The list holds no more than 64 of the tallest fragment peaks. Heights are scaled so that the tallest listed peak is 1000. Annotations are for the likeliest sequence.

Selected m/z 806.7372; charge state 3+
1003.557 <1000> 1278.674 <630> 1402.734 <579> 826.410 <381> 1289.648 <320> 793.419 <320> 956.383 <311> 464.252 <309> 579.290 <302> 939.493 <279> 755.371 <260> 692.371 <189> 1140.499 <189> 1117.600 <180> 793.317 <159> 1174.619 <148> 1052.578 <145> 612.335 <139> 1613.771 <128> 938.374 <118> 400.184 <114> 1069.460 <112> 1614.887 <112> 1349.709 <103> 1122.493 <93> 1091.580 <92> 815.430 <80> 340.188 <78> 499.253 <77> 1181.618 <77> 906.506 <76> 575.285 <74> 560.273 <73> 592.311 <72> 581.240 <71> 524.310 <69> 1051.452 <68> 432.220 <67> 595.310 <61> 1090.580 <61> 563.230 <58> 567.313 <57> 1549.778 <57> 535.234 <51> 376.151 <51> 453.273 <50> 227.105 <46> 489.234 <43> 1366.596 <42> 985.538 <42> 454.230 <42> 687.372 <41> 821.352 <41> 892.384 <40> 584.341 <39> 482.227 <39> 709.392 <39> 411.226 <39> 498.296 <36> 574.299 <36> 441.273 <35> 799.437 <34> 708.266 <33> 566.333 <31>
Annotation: 1278.674 -> y(11)+, 826.410 -> y(7)+, 956.383 -> b(8)+, 464.252 -> y(4)+, 939.493 -> y(8)+, 755.371 -> y(6)+, 1140.499 -> b(10)+, 793.317 -> b(7)+, 1052.578 -> y(9)+, 938.374 -> b(8)-H2O+, 1069.460 -> b(9)+, 1349.709 -> y(12)+, 1122.493 -> b(10)-H2O+, 340.188 -> int PEI, 1181.618 -> y(10)+, 575.285 -> y(5)-NH3+, 560.273 -> int PDYIA, 592.311 -> y(5)+, 581.240 -> b(5)+, 524.310 -> int PEIIA, 1051.452 -> b(9)-H2O+, 563.230 -> b(5)-H2O+, 376.151 -> int PDY, 453.273 -> int PEII, 489.234 -> int PDYI, 1366.596 -> b(12)+, 687.372 -> int PEIIAY, 411.226 -> int IAPE
Leading candidate: TFC[+71.0371]GTPDYIAPEIIAYQPYGK, 99%
Modified residues: propionamide on C3
Formula: C113H164N24O33S
Precursor mass error: +11.7 ppm
Explained intensity: 46%
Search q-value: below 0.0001

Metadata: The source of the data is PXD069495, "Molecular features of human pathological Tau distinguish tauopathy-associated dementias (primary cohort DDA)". Taxonomy: Homo sapiens. Experimental condition: material: cerebral cortex; clinical group: chronic traumatic encephalopathy; extract: sarkosyl-insoluble fraction. Digest: trypsin. What were the spectra measured on? timsTOF Pro.